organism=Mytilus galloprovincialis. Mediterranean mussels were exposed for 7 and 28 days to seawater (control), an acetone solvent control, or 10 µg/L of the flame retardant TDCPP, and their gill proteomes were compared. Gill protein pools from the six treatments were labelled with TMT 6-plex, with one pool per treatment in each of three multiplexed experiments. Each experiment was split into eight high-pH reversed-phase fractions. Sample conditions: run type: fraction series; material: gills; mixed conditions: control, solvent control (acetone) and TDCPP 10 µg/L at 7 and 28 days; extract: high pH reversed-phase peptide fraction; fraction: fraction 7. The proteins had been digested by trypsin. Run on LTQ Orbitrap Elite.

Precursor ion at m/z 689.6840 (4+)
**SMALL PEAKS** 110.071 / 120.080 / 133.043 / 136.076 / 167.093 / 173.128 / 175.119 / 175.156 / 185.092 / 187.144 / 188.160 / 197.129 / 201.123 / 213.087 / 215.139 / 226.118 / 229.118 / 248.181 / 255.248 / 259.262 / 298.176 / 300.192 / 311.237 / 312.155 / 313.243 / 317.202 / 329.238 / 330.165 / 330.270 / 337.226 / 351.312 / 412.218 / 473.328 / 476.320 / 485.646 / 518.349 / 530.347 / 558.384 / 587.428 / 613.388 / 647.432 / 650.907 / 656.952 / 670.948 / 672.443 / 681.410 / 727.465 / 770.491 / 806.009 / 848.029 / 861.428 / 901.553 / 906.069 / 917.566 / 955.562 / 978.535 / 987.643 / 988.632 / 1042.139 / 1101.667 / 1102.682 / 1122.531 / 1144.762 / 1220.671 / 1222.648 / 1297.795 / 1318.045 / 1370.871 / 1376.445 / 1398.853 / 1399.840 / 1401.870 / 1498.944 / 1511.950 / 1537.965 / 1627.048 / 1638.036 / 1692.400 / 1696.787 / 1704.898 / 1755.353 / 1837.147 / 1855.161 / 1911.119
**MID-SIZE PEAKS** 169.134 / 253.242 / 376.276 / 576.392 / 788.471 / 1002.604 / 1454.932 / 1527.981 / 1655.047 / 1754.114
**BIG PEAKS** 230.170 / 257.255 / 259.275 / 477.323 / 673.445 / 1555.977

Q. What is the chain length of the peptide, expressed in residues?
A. The peptide is 17 residues long.

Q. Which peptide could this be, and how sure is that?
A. [TMT6plex]-K[TMT6plex]AK[TMT6plex]EPVNTVVTIDPVTK[TMT6plex]
Assignment confidence: 99%

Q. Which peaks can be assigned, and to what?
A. 169.134: internal PV-CO | 173.128: internal TV-CO | 185.092: internal DP-CO | 187.144: internal TI-CO | 197.129: internal PV | 201.123: internal TV | 213.087: internal DP | 215.139: internal TI | 229.118: internal ID | 230.170: intact tag | 298.176: internal PVT | 300.192: internal TVV | 312.155: internal DPV | 330.165: internal TID | 337.226: y4++ | 376.276: y1 | 412.218: internal PVNT | 477.323: y2 | 485.646: b7+++ | 558.384: y3-H2O | 576.392: y3 | 587.428: b1 | 670.948: b6++ | 673.445: y4 | 788.471: y5 | 901.553: y6 | 1002.604: y7 | 1042.139: b13++ | 1101.667: y8 | 1144.762: b4 | 1454.932: b7 | 1527.981: a8 | 1537.965: b8-H2O | 1555.977: b8 | 1627.048: a9 | 1655.047: b9 | 1754.114: b10 | 1837.147: b11-H2O | 1855.161: b11